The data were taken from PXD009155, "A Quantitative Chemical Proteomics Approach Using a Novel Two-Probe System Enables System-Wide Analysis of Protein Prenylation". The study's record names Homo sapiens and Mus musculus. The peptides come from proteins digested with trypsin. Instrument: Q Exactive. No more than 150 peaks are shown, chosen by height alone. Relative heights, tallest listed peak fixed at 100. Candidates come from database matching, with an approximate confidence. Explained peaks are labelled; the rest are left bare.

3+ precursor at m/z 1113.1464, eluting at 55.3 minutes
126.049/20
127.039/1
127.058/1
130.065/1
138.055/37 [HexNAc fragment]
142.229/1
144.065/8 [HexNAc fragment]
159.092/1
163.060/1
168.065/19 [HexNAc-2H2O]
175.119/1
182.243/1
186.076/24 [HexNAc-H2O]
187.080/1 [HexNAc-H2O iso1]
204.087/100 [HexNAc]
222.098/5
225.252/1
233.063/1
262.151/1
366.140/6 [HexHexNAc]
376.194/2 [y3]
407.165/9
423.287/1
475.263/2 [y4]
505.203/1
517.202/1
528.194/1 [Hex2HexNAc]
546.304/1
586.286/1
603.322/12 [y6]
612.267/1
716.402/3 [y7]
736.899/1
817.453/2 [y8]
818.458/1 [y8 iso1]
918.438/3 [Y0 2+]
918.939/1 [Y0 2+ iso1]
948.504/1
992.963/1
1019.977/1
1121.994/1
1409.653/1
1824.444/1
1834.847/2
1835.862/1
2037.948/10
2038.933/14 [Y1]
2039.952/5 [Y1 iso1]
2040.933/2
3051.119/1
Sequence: WTNDLGSN[Glycan:HexNAc5Hex3]MTIGAVNSR
Posterior probability: 90%
Modifications: an N-glycan of composition HexNAc5Hex3 on N8
Monoisotopic mass: 3336.4185 Da
Intensity explained: 80%
Bond coverage: 5 of 16
From protein: Avidin (AVD, P02701)
Observed mass: 3336.417 Da
Order not fixed by the main ion series: W1-M9, G12-A13, N15-R17